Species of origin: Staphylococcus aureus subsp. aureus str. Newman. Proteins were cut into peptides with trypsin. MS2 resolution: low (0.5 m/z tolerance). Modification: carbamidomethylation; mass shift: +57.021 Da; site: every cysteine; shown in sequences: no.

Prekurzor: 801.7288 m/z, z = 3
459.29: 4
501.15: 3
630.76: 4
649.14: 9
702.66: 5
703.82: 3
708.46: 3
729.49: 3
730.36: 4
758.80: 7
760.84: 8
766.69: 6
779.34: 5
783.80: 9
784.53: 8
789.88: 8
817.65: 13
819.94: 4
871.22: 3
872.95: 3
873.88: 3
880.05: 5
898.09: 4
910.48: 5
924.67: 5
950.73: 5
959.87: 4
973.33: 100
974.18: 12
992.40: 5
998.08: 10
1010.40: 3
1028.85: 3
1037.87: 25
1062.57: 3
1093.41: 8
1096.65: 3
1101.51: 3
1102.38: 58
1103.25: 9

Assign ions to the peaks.
| m/z | ion |
|---|---|
| 1062.57 | y8 |
| 760.84 | y12²⁺ |
| 817.65 | y13²⁺ |
| 873.88 | y14²⁺ |
| 924.67 | y15²⁺ |
| 973.33 | y16²⁺ |
| 649.14 | y16³⁺ |
| 1037.87 | y17²⁺ |
| 1102.38 | y18²⁺ |
| 459.29 | b4 |
| 784.53 | b14²⁺ |

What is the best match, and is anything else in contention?
AEEEPTILNSEKPEENWLFK [0.99]

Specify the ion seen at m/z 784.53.
The signal at m/z 784.53 is annotated b14²⁺: the first 14 residues (AEEEPTILNSEKPE), charge 2+.